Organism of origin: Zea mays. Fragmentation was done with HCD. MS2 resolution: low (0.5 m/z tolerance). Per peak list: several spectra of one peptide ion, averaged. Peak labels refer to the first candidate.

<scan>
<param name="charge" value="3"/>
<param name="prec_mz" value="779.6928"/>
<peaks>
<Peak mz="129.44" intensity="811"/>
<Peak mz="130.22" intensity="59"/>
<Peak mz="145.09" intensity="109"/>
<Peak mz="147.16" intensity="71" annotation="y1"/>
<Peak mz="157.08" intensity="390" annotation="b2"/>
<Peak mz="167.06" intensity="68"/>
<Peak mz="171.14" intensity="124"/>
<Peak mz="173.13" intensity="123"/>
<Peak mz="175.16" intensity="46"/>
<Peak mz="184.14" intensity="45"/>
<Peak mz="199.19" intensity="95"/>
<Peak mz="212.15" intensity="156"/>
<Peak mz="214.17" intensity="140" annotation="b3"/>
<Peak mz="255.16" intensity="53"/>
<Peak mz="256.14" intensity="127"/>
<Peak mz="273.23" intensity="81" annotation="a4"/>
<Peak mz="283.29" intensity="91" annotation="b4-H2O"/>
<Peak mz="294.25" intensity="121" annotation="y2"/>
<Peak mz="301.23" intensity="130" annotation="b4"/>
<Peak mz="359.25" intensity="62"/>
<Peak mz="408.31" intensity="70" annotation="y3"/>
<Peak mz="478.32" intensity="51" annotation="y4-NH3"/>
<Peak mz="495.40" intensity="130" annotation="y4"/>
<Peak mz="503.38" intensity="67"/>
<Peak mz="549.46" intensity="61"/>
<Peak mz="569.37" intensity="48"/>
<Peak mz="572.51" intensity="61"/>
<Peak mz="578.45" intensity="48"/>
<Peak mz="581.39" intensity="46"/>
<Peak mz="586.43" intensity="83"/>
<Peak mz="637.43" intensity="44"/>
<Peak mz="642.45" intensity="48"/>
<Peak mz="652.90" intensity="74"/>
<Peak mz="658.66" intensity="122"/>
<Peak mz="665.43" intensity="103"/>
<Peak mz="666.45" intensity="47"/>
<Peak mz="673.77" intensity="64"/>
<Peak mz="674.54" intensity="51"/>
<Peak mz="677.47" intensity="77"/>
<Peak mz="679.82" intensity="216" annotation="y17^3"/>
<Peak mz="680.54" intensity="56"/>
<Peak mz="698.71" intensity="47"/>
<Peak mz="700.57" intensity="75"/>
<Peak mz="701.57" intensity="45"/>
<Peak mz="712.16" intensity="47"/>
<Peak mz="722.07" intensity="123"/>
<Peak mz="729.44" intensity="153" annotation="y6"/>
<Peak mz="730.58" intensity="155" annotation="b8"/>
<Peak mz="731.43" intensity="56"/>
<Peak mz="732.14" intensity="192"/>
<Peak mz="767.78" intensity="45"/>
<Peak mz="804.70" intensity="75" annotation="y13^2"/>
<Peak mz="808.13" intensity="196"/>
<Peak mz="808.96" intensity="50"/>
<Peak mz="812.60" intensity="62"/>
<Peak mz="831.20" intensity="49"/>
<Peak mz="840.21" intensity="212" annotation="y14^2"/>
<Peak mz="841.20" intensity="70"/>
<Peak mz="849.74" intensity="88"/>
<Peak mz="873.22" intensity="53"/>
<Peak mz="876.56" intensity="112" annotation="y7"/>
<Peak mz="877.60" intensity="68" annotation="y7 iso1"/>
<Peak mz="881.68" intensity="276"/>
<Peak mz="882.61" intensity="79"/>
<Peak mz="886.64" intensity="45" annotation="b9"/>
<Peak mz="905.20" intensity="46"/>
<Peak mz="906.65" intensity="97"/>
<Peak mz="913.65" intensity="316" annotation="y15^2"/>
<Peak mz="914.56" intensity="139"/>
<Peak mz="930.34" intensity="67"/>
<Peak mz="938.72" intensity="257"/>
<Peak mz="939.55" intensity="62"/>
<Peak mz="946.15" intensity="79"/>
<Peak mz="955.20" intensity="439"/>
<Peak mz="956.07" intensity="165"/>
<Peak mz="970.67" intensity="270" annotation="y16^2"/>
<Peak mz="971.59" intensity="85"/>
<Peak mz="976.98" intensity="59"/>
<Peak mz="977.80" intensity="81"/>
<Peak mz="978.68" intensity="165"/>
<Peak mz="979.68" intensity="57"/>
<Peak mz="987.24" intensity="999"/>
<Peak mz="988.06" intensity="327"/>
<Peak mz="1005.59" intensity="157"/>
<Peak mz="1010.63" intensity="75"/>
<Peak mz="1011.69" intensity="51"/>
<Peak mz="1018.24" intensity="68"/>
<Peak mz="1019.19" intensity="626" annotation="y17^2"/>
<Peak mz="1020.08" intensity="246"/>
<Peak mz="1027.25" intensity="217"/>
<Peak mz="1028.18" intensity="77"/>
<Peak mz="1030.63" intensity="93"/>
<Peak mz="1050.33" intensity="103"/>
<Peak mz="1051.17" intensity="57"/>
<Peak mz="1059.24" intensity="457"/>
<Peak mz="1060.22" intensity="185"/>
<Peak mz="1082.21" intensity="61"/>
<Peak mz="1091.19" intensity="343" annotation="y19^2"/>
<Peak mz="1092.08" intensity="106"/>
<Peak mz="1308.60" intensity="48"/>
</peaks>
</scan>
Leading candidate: GVGSPNFARPTM(+15.99)ETFSM(+15.99)SNFK
P(correct): 99%
Modified residues: oxidation on M12 and oxidation on M17; Calculated monoisotopic mass: 2336.0566 Da